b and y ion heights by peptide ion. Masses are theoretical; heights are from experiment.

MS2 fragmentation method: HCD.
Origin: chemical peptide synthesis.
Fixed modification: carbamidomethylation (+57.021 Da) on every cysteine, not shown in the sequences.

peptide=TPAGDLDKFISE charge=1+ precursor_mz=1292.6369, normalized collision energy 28
{199.108, 3} (b2)
{270.145, 3} (b3)
{327.166, 1} (b4)
{442.193, 12} (b5)
{495.245, 1} (y4)
{555.277, 13} (b6)
{623.340, 25} (y5)
{670.304, 36} (b7)
{738.367, 13} (y6)
{798.399, 55} (b8)
{851.451, 10} (y7)
{945.468, 84} (b9)
{966.478, 2} (y8)
{1023.499, 13} (y9)
{1058.552, 100} (b10)
{1094.536, 8} (y10)
{1145.584, 26} (b11)
{1191.589, 7} (y11)

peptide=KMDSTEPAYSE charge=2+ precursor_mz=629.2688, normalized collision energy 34
{148.060, 48} (y1)
{235.092, 100} (y2)
{260.143, 2} (b2)
{346.650, 1} (b6^2+)
{375.170, 6} (b3)
{395.176, 4} (b7^2+)
{398.156, 9} (y3)
{430.695, 1} (b8^2+)
{462.202, 2} (b4)
{469.193, 1} (y4)
{512.226, 1} (b9^2+)
{555.742, 1} (b10^2+)
{563.249, 3} (b5)
{566.246, 14} (y5)
{692.292, 35} (b6)
{789.345, 2} (b7)
{860.382, 47} (b8)
{1023.445, 14} (b9)
{1110.477, 2} (b10)

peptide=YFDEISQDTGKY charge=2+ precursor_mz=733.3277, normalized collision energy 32
{182.081, 6} (y1)
{310.176, 20} (y2)
{311.139, 42} (b2)
{367.198, 24} (y3)
{426.166, 65} (b3)
{468.245, 44} (y4)
{555.209, 31} (b4)
{583.272, 31} (y5)
{668.293, 3} (b5)
{711.331, 14} (y6)
{755.325, 1} (b6)
{798.363, 100} (y7)
{911.447, 38} (y8)
{998.410, 1} (b8)
{1040.490, 24} (y9)
{1155.516, 83} (y10)
{1284.574, 3} (b11)
{1302.585, 20} (y11)